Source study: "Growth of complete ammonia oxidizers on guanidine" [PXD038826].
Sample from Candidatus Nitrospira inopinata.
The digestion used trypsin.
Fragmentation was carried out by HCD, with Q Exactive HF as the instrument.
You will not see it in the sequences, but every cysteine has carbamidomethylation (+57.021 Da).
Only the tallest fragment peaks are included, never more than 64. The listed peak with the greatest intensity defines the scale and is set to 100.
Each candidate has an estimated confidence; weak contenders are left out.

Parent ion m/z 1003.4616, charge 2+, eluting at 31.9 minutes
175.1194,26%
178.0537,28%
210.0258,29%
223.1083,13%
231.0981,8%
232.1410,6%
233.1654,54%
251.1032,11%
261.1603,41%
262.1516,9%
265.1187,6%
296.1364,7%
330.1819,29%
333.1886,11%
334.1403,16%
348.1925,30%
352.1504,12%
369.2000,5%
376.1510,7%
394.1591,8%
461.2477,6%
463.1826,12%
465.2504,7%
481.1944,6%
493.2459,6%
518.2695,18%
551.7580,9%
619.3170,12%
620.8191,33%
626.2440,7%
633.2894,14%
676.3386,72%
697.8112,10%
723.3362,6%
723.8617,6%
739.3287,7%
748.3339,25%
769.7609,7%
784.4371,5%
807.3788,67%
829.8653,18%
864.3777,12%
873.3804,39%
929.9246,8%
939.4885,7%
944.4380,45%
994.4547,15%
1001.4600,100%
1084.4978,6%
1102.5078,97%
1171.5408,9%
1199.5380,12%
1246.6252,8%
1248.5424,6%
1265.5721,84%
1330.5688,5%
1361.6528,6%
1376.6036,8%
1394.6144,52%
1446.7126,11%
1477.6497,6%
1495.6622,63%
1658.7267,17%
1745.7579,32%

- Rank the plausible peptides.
  * FLSYTEYTGHMGTGQASR: 99%

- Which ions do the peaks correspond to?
  y1 175.1194, int SY-CO 223.1083, int TE 231.0981, a2 233.1654, int SY 251.1032, b2 261.1603, y2 262.1516, int YT 265.1187, int TGH 296.1364, b3-H2O 330.1819, y3 333.1886, int SYT-H2O 334.1403, b3 348.1925, int SYT 352.1504, int YTE-H2O 376.1510, int YTE 394.1591, y4 461.2477, int SYTE 481.1944, b4-H2O 493.2459, y5 518.2695, y11²⁺ 551.7580, y6 619.3170, y12²⁺ 633.2894, y7 676.3386, y13²⁺ 697.8112, b6-H2O 723.3362, y14-H2O²⁺ 739.3287, y14²⁺ 748.3339, y8 807.3788, y15²⁺ 829.8653, b16-NH3²⁺ 864.3777, y16²⁺ 873.3804, y17²⁺ 929.9246, y9 944.4380, p-H2O²⁺ 994.4547, y10 1001.4600, y11-H2O 1084.4978, y11 1102.5078, a10 1171.5408, b10 1199.5380, y12-NH3 1248.5424, y12 1265.5721, b11 1330.5688, y13-H2O 1376.6036, y13 1394.6144, y14-H2O 1477.6497, y14 1495.6622, y15 1658.7267, y16 1745.7579

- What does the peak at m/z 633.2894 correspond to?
  That peak, m/z 633.2894, is y12²⁺: the last 12 residues (YTGHMGTGQASR), charge 2+.

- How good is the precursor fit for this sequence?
  Taking 1003.4573 as the calculated m/z, the error equals +4.3 ppm.